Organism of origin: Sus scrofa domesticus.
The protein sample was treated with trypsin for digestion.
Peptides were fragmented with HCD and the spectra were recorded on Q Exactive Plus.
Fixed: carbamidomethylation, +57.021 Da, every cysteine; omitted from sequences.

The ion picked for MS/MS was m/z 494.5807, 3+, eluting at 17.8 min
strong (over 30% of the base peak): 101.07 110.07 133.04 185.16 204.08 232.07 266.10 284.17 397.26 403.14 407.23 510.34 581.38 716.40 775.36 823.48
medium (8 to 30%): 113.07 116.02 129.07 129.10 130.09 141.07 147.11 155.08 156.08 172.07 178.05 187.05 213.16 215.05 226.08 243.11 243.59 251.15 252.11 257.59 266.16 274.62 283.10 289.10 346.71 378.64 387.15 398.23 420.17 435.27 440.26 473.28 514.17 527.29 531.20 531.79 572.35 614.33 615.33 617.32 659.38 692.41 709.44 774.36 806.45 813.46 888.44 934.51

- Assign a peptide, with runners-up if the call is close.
  CAGNQQNQALLHK
Probability correct: 99%

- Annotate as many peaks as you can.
  147.11 y1 | 284.17 y2 | 397.26 y3 | 510.34 y4 | 581.38 y5 | 709.44 y6 | 823.48 y7 | 232.07 b2 | 289.10 b3 | 403.14 b4 | 531.20 b5 | 129.10 y1-H2O | 130.09 y1-NH3 | 266.16 y2-H2O | 692.41 y6-NH3 | 346.71 y6-NH3^2+ | 806.45 y7-NH3 | 934.51 y8-NH3 | 531.79 y9-NH3^2+ | 617.32 y11-NH3^2+ | 514.17 b5-NH3 | 133.04 a1 | 204.08 a2 | 129.07 internal-AG | 172.07 internal-GN | 243.11 internal-NQ | 251.15 internal-LH | 435.27 internal-ALLH | 101.07 imm. Q | 110.07 imm. H